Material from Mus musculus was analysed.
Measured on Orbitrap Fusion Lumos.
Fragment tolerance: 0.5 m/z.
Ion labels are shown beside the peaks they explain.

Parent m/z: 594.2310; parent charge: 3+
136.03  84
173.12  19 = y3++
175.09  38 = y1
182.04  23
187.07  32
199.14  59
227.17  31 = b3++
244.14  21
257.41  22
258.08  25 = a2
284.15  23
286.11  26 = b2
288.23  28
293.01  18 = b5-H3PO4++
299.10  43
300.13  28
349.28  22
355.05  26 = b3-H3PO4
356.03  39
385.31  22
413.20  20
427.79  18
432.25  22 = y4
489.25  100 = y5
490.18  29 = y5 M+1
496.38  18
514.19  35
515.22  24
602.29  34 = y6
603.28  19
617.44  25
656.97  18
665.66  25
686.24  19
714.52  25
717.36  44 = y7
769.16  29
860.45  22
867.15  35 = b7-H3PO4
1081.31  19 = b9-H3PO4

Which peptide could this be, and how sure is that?
RES[Phospho]DDS[Phospho]DVDLGSAVR, firm

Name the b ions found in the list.
b2 and b3.

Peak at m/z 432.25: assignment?
That's y4 at m/z 432.25, in other words the last 4 residues (SAVR), charge 1+.

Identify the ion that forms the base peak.
That's y5 at m/z 489.25, in other words the last 5 residues (GSAVR), charge 1+.

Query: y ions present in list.
y1, y3, y4, y5, y6 and y7.